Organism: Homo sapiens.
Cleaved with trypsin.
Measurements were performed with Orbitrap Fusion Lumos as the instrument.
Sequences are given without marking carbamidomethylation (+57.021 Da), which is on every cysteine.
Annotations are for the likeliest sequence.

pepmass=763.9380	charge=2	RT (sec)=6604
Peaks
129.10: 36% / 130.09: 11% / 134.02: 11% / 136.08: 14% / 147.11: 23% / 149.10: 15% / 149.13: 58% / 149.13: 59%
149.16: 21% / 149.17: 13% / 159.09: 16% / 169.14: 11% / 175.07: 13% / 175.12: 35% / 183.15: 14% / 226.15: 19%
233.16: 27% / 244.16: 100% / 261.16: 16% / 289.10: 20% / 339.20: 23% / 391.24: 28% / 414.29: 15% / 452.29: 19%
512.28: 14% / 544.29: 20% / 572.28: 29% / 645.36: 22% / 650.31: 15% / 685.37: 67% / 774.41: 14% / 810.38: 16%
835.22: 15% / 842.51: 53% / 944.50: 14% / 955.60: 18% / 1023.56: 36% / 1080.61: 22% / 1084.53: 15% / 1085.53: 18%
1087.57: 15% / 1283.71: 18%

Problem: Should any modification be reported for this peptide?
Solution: No, nothing to report.

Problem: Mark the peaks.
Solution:
y1	147.11
y2	244.16
y3	391.24
y7	842.51
y8	955.60
b2	261.16
b5	572.28
b6	685.37
b9	1023.56
b9++	512.28
b11	1283.71
y1-H2O	129.10
y1-NH3	130.09
y2-H2O	226.15
a2	233.16
a5	544.29
internal SS	175.07
internal PIQ	339.20
internal LPIQ	452.29

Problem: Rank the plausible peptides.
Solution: LFSSHLPIQLFPK, confident, 99%

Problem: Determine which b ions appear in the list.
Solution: b2, b5, b6, b9 and b11.